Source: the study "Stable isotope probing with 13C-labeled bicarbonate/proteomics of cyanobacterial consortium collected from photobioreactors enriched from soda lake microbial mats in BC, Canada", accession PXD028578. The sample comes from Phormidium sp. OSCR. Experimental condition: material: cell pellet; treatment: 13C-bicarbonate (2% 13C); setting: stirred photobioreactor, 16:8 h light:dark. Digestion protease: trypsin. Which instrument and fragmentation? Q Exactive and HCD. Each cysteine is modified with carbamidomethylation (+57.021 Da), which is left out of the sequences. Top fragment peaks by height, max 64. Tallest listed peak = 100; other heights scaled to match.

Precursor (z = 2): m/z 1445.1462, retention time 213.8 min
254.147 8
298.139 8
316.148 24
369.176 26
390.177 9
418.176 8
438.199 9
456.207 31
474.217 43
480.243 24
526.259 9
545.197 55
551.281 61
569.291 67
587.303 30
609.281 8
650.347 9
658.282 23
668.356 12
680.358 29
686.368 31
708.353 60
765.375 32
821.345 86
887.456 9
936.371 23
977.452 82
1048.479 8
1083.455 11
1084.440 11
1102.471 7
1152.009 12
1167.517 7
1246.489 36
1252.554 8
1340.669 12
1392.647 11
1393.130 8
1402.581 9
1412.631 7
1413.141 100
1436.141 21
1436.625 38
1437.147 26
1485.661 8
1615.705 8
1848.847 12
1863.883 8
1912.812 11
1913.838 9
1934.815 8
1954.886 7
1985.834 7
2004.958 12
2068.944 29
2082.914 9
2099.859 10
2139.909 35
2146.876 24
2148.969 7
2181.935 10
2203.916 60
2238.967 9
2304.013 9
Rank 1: none found